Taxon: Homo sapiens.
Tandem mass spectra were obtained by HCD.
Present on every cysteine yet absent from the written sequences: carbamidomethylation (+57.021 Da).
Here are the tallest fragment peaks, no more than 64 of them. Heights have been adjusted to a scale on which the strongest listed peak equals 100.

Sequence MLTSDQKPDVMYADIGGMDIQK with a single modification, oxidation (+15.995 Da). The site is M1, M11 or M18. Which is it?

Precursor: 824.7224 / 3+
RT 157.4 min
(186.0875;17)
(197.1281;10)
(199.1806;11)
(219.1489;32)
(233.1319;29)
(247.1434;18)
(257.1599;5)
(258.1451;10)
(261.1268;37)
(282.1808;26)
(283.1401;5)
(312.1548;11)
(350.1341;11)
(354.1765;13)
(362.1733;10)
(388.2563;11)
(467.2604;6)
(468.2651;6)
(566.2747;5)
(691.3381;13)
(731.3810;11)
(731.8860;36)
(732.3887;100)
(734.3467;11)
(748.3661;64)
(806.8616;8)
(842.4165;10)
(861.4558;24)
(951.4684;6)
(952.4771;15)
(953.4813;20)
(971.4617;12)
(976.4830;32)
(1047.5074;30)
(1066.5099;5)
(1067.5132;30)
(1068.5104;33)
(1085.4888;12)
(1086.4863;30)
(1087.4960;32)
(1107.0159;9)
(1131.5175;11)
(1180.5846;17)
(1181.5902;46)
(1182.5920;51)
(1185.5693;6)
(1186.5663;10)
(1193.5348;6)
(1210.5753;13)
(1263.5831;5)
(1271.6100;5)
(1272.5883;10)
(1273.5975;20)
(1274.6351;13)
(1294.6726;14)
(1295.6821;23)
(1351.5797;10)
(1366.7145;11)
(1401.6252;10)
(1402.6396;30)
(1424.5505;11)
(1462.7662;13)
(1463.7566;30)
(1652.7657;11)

Site: M1. Peptide: M[+15.9949]LTSDQKPDVMYADIGGMDIQK. The signal assigned to b2 at 261.1268, b10 at 1131.5175 and y15 at 1652.7657 is compatible with M1 and not with M11. The site that agrees with b2 at 261.1268, y7 at 748.3661 and y9 at 976.4830 is M1 and not M18.

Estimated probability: 0.99
Peak labels: 388.2563 (y3), 691.3381 (y6), 748.3661 (y7), 861.4558 (y8), 976.4830 (y9), 1047.5074 (y10), 1210.5753 (y11), 1652.7657 (y15), 261.1268 (b2), 362.1733 (b3), 1131.5175 (b10), 566.2747 (b10²⁺), 257.1599 (y2-H2O), 258.1451 (y2-NH3), 1193.5348 (y11-NH3), 197.1281 (b2-CH4SO), 233.1319 (a2), 312.1548 (PDV internal), 350.1341 (YAD internal)